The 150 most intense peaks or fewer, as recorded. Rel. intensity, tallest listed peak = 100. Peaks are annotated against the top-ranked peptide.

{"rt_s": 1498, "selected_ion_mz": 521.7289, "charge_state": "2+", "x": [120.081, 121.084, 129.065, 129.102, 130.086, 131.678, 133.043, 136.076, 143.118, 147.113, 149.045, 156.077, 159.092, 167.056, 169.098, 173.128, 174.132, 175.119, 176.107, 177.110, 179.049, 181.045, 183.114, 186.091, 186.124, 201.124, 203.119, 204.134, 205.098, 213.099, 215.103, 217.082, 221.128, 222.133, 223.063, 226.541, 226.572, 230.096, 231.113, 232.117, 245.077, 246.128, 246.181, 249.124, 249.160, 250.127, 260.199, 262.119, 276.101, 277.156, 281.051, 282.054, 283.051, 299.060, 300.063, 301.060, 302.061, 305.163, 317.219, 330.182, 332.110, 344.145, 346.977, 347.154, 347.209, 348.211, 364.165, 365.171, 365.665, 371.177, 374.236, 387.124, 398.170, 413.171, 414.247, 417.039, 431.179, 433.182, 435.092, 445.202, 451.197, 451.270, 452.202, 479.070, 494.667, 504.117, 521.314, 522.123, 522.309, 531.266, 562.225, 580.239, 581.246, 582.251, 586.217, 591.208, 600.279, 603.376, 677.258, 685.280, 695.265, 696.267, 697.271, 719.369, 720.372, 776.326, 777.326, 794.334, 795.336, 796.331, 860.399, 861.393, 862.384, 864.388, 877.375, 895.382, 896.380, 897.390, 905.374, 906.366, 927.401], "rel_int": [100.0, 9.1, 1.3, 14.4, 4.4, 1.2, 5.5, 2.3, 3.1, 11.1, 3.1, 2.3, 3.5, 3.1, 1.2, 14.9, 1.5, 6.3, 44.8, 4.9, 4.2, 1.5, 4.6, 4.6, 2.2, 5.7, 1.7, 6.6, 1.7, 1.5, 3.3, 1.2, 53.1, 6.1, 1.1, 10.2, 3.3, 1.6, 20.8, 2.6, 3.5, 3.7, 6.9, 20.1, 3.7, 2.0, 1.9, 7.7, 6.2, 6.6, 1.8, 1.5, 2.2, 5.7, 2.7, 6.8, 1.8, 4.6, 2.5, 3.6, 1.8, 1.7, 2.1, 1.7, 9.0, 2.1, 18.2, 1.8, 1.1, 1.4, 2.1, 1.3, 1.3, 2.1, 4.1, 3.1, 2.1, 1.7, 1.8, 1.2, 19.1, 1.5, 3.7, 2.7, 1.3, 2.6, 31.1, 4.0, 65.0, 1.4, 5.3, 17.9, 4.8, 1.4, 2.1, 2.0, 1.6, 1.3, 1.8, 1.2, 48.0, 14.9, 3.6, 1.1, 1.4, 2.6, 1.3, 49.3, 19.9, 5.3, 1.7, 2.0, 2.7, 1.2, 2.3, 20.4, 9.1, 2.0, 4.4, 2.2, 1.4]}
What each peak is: y(1) = 147.113; y(2) = 204.134; y(3) = 364.165; y(4) = 451.197; y(5) = 580.239; y(6) = 695.265; y(7) = 794.334; y(8) = 895.382; b(2) = 249.124; y(1)-H2O = 129.102; y(1)-NH3 = 130.086; y(2)-H2O = 186.124; y(4)-H2O = 433.182; y(5)-H2O = 562.225; y(6)-H2O = 677.258; y(7)-H2O = 776.326; y(8)-H2O = 877.375; b(2)-H2O = 231.113; b(3)-H2O = 330.182; a(2) = 221.128; internal-TV-CO = 173.128; internal-TV-H2O = 183.114; internal-TV = 201.124; internal-VD = 215.103; internal-ES = 217.082; internal-DE = 245.077; internal-DES = 332.110; internal-VDE = 344.145; internal-VDES = 431.179; F immonium = 120.081; C(cam) immonium = 133.043; F immonium 13C = 121.084; internal-TV-CO 13C = 174.132; a(2) 13C = 222.133; b(2)-H2O 13C = 232.117; b(2) 13C = 250.127; y(3) 13C = 365.171; y(4) 13C = 452.202; y(5) 13C = 581.246; y(5) 13C2 = 582.251; y(6) 13C = 696.267; y(6) 13C2 = 697.271; y(7)-H2O 13C = 777.326; y(7) 13C = 795.336; y(8) 13C = 896.380; y(8) 13C2 = 897.390
Proposed peptide: FTVDESC(cam)GK
ID confidence: 99%
Calculated monoisotopic mass: 1041.4437 Da
Error: -0.4 ppm
Bonds covered: 8 of 8
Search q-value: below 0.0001
Protein match: NADH:ubiquinone oxidoreductase, NADH-binding (51 kD) subunit (Ferpe_1118, H9UCH6)
Residues: 451-459
Taxon: Fervidobacterium pennivorans
Neutral mass: 1041.443 Da

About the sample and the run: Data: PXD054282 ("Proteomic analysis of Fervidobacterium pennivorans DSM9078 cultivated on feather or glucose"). organism=Fervidobacterium pennivorans DSM 9078. Experimental condition: strain: DSM 9078; genome: CP003260. Protease for the digest: trypsin. Recorded on Orbitrap Exploris 480.